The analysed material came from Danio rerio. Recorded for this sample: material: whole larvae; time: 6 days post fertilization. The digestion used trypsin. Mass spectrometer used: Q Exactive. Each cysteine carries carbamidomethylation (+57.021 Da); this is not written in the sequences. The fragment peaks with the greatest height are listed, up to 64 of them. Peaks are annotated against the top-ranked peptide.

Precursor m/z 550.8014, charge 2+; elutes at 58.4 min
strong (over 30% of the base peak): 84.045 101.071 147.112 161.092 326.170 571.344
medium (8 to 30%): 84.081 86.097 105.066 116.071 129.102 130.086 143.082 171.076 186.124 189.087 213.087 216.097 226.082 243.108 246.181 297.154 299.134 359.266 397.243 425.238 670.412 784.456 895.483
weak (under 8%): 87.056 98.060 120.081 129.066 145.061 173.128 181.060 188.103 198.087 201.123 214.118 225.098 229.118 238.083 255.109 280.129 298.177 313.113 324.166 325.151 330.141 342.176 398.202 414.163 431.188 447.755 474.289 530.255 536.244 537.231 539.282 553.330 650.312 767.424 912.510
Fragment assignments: 147.112 is y1 | 246.181 is y2 | 359.266 is y3 | 474.289 is y4 | 571.344 is y5 | 670.412 is y6 | 784.456 is y7 | 912.510 is y8 | 189.087 is b2 | 431.188 is b4 | 530.255 is b5 | 129.102 is y1-H2O | 130.086 is y1-NH3 | 553.330 is y5-H2O | 767.424 is y7-NH3 | 895.483 is y8-NH3 | 447.755 is y8-H2O++ | 171.076 is b2-H2O | 299.134 is b3-H2O | 414.163 is b4-NH3 | 161.092 is a2 | 186.124 is int NV-CO | 188.103 is int SQ-CO | 198.087 is int SQ-H2O | 201.123 is int DL-CO | 213.087 is int PD | 214.118 is int NV | 216.097 is int SQ | 229.118 is int DL | 243.108 is int QN | 326.170 is int PDL | 330.141 is int SQN | 342.176 is int QNV | 425.238 is int VPDL | 84.045 is imm(Q-NH3) | 84.081 is imm(K-NH3) | 86.097 is imm(L/I) | 87.056 is imm(N) | 101.071 is imm(Q)
Ranked matches:
#1 TSQNVPDLVK (confident, 99%)
Molecular formula: C47H81N13O17
Theoretical neutral mass: 1099.5873 Da
Intensity explained: 82%
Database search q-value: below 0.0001
From protein: Serotransferrin (tfa, B8JL43)
Taxon: Danio rerio
Precursor neutral mass: 1099.588 Da
Residues the ladder does not order: T1-S2